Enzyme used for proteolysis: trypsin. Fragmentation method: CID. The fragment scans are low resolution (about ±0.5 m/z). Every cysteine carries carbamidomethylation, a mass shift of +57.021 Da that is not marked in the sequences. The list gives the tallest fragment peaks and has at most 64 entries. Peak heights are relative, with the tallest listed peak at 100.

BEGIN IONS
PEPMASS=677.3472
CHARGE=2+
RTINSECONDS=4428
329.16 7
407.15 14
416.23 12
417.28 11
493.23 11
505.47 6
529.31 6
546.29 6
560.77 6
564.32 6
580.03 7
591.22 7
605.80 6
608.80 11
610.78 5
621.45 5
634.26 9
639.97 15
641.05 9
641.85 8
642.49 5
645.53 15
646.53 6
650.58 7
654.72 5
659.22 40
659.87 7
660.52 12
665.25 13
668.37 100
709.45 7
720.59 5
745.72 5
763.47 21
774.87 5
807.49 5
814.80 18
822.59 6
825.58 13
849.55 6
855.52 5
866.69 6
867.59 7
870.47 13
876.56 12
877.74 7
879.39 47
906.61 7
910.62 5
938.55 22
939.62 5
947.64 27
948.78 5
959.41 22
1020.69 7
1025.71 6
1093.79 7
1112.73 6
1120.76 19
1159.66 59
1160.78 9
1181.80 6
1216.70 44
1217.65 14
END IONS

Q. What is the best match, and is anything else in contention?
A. HGPDALSFISSSK(+8) (confidence 0.99)

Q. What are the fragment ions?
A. y3 329.16 | b4 407.15 | y4 416.23 | y5 529.31 | y12++ 608.80 | precursor-H2O++ 668.37 | y7 763.47 | b8-H2O 807.49 | b8 825.58 | y8 876.56 | y8 iso1 877.74 | b9 938.55 | b9 iso1 939.62 | y9 947.64 | y9 iso1 948.78 | b10 1025.71 | b11 1112.73 | y11 1159.66 | y11 iso1 1160.78 | y12 1216.70 | y12 iso1 1217.65

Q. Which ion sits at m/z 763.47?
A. At m/z 763.47 the ion is y7, which denotes the last 7 residues (SFISSSK), charge 1+.

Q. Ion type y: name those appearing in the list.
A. y3, y4, y5, y7, y8, y9, y11 and y12.

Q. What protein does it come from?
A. formate dehydrogenase (NWMN_2210, A0A0H3KA29), residues 349 to 361.

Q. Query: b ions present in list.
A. b4, b8, b9, b10 and b11.